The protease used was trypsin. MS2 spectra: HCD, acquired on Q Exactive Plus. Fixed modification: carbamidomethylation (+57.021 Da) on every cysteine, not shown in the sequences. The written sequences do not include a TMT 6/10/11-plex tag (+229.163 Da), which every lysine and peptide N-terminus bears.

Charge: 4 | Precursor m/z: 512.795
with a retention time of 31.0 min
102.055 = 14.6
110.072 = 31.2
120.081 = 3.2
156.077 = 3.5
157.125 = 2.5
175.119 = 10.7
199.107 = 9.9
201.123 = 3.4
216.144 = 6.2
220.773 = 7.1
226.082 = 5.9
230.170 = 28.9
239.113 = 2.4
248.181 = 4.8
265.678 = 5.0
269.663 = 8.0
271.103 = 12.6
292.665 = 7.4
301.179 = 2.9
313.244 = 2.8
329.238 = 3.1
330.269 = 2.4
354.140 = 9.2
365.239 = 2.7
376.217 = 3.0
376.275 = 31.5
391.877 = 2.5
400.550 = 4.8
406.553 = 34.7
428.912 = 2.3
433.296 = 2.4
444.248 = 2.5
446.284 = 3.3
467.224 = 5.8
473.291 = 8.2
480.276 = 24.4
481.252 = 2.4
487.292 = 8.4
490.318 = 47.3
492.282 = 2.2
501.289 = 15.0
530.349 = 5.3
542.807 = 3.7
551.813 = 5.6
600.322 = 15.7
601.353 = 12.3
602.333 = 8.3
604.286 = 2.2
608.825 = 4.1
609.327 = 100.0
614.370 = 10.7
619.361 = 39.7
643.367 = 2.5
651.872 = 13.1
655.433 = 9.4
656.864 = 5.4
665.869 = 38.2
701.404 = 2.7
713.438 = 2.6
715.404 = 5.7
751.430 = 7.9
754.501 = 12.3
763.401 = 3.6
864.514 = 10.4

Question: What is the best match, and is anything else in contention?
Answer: VLGDHLHTN(+0.98)LVENK
Est. probability: 98%
Runners-up: n/a

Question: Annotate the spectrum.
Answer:
| m/z | ion |
|---|---|
| 376.275 | y1 |
| 490.318 | y2 |
| 619.361 | y3 |
| 329.238 | b1 |
| 614.370 | b4 |
| 751.430 | b5 |
| 376.217 | b5 2+ |
| 864.514 | b6 |
| 501.289 | b7 2+ |
| 551.813 | b8 2+ |
| 609.327 | b9 2+ |
| 406.553 | b9 3+ |
| 665.869 | b10 2+ |
| 444.248 | b10 3+ |
| 715.404 | b11 2+ |
| 473.291 | y2-NH3 |
| 601.353 | y3-H2O |
| 602.333 | y3-NH3 |
| 301.179 | y3-H2O 2+ |
| 701.404 | y4-NH3 |
| 492.282 | b7-H2O 2+ |
| 542.807 | b8-H2O 2+ |
| 600.322 | b9-H2O 2+ |
| 656.864 | b10-H2O 2+ |
| 239.113 | internal HT |
| 354.140 | internal HTN(+0.98) |
| 467.224 | internal LHTN(+0.98) |
| 102.055 | E immonium |
| 110.072 | H immonium |
| 230.170 | whole tag |

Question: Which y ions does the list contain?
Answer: y1, y2 and y3.

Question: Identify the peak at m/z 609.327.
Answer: The annotation at m/z 609.327 is b9 2+, which stands for the first 9 residues (VLGDHLHTN), charge 2+.

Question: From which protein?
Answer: Glutamine synthetase (DQK91_03950, A0A6P1ZJN8), residues 412 to 425.

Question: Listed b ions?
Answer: b1, b4, b5, b6, b7, b8, b9, b10 and b11.